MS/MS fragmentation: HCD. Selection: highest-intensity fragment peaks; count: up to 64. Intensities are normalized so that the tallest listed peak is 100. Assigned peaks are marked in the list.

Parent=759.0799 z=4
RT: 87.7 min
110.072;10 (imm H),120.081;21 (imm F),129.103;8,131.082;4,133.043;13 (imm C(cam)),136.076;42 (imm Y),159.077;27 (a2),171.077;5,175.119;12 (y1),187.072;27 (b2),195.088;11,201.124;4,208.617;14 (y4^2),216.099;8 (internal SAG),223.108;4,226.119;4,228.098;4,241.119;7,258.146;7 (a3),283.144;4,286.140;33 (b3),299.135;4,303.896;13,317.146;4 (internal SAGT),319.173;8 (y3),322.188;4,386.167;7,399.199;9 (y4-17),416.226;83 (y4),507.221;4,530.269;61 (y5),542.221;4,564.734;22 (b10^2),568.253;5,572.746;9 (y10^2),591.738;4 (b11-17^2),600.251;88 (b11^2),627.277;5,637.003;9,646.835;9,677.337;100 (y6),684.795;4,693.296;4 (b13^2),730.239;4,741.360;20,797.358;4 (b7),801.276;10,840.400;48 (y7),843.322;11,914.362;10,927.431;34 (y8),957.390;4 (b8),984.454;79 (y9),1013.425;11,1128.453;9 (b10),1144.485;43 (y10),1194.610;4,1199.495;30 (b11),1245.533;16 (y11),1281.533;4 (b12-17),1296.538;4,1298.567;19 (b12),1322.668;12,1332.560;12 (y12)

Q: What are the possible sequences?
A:
  DAVINHM(ox)C(cam)GNAVSAGTSSTC(cam)GSYFNPGSR	99%